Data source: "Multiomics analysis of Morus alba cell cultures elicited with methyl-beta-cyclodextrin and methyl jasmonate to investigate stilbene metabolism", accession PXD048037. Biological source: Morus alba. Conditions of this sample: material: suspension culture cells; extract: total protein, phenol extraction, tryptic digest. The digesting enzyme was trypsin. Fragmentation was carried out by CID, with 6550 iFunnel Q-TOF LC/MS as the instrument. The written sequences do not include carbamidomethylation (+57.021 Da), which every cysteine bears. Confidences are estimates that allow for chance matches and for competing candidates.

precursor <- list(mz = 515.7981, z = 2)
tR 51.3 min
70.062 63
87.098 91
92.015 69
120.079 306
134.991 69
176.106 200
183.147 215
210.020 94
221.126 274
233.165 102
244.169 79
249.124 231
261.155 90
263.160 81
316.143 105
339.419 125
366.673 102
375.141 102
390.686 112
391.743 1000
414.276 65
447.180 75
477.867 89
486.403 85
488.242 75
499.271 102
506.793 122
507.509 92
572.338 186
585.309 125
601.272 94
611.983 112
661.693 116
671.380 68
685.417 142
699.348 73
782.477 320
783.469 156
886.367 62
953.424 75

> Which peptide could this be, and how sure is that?
FTPLLTNPK
ID confidence: 0.90

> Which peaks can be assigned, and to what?
  391.743 y7++
  782.477 y7+
  120.079 immonium F
  221.126 a2+
  249.124 b2+
  572.338 b5+
  685.417 y6+
  506.793 p-H2O++
  244.169 y2+
  70.062 immonium P